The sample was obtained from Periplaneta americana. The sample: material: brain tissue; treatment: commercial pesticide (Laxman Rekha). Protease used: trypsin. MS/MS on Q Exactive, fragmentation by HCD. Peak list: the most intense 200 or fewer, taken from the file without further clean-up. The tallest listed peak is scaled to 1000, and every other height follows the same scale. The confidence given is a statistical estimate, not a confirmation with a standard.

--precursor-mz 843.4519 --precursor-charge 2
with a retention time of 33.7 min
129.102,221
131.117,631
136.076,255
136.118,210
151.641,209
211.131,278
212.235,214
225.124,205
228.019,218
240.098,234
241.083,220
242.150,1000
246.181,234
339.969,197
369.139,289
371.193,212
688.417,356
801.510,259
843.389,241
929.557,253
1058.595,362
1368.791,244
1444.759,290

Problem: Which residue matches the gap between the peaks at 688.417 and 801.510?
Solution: The residue matching the gap of 113.093 is leucine or isoleucine (L/I), residue mass 113.084.

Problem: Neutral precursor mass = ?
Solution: First m/z − 1.00728, then × 2: 1684.889 Da.

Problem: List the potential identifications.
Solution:
1) LQEQEEQIETLVVK (99%)

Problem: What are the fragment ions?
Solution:
246.181: y2
688.417: y6
801.510: y7
929.557: y8
1058.595: y9
1444.759: y12
242.150: b2
371.193: b3
129.102: y1-H2O
225.124: b2-NH3

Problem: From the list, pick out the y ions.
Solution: y2, y6, y7, y8, y9 and y12.

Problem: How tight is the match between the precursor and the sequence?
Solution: Taking 843.4514 as the calculated m/z, the error equals +0.5 ppm.

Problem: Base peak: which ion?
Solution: m/z: 242.150 | Ion: b2 | Description: the first 2 residues (LQ), charge 1+

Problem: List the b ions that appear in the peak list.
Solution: b2 and b3.